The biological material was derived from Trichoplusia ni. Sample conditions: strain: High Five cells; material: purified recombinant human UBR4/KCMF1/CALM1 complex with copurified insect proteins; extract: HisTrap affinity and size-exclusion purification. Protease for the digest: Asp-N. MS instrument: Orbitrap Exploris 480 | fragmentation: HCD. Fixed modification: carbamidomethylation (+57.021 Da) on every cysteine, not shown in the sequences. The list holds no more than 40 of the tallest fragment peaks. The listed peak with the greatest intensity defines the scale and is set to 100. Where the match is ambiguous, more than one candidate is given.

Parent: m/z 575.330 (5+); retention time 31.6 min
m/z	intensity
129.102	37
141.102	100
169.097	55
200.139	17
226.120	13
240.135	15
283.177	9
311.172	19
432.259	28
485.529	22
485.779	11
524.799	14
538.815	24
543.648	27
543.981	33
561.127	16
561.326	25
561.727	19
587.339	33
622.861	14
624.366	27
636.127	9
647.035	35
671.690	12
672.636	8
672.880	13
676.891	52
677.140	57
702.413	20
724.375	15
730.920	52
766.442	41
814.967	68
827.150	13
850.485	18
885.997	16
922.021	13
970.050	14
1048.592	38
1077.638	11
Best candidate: APPQAKAAAKPAAAPAGGVAKPKVGKSRNY
Chance of being right: 90%
Calculated mass: 2871.6195 Da; Matched intensity: 70%; Bonds covered: 13 of 29; Taxon: Trichoplusia ni; Precursor neutral mass: 2871.614 Da; Order not fixed by the main ion series: P3-Q4, A5-K10, P11-A12, G18-V19, A20-K21, P22-V24, G25-Y30
Fragment assignments:
129.102	37	?
141.102	100	a2
169.097	55	b2
200.139	17	internal AK
226.120	13	internal PQ
240.135	15	internal PAA
283.177	9	?
311.172	19	internal PAAA
432.259	28	?
485.529	22	?
485.779	11	?
524.799	14	y9^2
538.815	24	?
543.648	27	y16^3
543.981	33	y16^3 isotope
561.127	16	y29^5
561.326	25	y29^5 isotope
561.727	19	?
587.339	33	b13^2
622.861	14	b14^2
624.366	27	y11^2
636.127	9	?
647.035	35	y20^3
671.690	12	?
672.636	8	?
672.880	13	?
676.891	52	?
677.140	57	?
702.413	20	y13^2
724.375	15	y6
730.920	52	y14^2
766.442	41	y15^2
814.967	68	y16^2
827.150	13	y26^3
850.485	18	y17^2
885.997	16	y18^2
922.021	13	?
970.050	14	y20^2
1048.592	38	y9
1077.638	11	?